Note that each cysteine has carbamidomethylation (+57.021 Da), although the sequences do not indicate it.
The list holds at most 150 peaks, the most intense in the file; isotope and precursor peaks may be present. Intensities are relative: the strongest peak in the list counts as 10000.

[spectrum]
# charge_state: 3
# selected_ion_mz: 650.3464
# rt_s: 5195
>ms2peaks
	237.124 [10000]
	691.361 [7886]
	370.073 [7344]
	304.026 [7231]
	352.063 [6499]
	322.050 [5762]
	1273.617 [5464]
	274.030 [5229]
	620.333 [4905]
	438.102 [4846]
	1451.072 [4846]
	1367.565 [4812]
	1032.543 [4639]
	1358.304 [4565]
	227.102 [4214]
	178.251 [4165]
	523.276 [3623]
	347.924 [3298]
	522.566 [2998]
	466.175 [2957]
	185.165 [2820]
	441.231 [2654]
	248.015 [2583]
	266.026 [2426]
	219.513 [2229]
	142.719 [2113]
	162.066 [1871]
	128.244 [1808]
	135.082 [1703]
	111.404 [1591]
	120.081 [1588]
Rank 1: TYPEITLVAGNVATAEATK, 0.60
Precursor neutral mass: 1948.017 Da
Explained peaks: a2 at 237.124, y6 at 620.333, y7 at 691.361, y11 at 1032.543

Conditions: Organism(s): Staphylococcus aureus. Proteins were subjected to digestion with trypsin. Spectrometer: Orbitrap Fusion Lumos.